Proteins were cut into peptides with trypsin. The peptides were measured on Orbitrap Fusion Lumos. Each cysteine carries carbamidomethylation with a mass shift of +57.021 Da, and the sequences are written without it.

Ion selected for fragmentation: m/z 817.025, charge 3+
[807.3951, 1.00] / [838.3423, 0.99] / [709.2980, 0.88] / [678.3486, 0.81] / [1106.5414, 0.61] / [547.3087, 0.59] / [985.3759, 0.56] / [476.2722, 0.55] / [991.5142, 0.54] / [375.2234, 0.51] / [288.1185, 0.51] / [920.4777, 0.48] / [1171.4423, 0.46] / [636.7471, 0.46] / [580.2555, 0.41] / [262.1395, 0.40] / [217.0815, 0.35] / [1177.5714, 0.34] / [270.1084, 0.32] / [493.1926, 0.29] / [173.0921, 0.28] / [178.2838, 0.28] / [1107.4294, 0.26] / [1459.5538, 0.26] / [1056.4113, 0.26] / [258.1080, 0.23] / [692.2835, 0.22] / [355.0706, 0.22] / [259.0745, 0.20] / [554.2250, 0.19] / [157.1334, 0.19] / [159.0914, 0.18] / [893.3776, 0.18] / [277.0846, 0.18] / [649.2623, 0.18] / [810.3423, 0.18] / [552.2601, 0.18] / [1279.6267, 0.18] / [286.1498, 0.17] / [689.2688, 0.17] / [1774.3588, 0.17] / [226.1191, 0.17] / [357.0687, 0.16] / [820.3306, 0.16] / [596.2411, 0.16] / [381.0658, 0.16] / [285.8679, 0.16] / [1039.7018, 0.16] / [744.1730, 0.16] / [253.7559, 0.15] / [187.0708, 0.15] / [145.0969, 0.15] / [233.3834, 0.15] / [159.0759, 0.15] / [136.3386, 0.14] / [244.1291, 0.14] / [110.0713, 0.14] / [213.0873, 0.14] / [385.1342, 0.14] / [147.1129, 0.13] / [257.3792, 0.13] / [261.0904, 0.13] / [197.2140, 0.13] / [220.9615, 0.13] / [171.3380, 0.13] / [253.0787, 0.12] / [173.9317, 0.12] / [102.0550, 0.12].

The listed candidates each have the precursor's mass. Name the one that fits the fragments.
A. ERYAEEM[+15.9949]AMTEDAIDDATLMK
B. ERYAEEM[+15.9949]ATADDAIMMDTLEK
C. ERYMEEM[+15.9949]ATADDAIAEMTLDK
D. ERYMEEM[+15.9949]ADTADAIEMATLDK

ERYMEEM[+15.9949]ADTADAIEMATLDK, listed as D.

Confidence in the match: 0.99
Annotation:
- 807.3951: y7
- 838.3423: b6
- 709.2980: b5
- 678.3486: y6
- 1106.5414: y10
- 547.3087: y5
- 985.3759: b7
- 476.2722: y4
- 991.5142: y9
- 375.2234: y3
- 288.1185: int(ADT)
- 920.4777: y8
- 1171.4423: b9
- 636.7471: b10^2+
- 580.2555: b4
- 262.1395: y2
- 217.0815: int(DT)
- 1177.5714: y11
- 270.1084: int(ADT-H2O)
- 493.1926: b7^2+
- 173.0921: int(TA)
- 1056.4113: b8
- 258.1080: int(ADA)
- 259.0745: int(EM[+15.9949]-H2O)
- 277.0846: int(EM[+15.9949])
- 810.3423: a6
- 552.2601: a4
- 286.1498: b2
- 820.3306: b6-H2O
- 187.0708: int(AD)
- 145.0969: int(TA-CO)
- 159.0759: int(AD-CO)
- 244.1291: y2-H2O
- 147.1129: y1
- 261.0904: int(ME)
- 102.0550: a1